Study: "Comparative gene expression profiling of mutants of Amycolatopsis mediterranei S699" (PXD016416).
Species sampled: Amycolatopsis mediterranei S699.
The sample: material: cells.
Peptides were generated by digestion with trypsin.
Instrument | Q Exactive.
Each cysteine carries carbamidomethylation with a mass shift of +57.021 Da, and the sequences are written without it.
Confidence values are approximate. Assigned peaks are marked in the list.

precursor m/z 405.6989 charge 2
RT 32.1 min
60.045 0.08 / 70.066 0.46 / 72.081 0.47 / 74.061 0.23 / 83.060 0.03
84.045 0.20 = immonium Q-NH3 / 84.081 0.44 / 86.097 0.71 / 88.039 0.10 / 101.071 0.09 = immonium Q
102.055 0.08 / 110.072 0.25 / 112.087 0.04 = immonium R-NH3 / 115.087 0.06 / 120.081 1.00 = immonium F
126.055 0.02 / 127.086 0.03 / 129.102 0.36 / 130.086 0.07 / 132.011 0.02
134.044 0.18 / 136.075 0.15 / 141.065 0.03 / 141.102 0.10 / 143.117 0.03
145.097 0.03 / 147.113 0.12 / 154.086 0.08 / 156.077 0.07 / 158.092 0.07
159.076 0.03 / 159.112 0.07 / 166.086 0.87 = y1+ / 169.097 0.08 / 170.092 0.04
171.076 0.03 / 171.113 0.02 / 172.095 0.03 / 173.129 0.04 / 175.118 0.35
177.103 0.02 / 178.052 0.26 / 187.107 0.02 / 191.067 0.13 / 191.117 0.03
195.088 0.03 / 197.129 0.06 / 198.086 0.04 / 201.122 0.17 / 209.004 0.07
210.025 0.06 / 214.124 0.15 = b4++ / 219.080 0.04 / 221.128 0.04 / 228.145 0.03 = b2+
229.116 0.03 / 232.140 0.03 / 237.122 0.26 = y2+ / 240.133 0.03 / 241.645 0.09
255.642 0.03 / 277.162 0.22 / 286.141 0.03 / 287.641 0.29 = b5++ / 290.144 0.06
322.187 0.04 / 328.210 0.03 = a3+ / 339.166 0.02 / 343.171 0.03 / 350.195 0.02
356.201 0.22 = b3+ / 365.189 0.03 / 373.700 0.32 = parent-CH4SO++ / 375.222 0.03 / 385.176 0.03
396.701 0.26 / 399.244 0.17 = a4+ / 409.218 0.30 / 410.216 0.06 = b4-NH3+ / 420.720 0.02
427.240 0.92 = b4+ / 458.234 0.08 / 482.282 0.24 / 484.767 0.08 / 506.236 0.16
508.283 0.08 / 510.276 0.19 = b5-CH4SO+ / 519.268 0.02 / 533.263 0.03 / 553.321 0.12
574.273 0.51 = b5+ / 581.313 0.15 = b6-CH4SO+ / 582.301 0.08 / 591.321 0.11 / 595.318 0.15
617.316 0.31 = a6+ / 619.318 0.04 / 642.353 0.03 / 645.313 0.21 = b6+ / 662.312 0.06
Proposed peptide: RAQAM[Oxidation]AF
Posterior probability: 95%
Modifications: oxidation on M5
Calculated monoisotopic mass: 809.3854 Da
Precursor mass error: -2.7 ppm
Explained intensity: 42%
Bonds covered: 5 of 6
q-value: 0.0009
Protein: Rv2175c C-terminal domain-containing protein (RAM_11805, A0A9R0NUI0)
Residues: 116-122
Order not shown by the fragments: R1-A2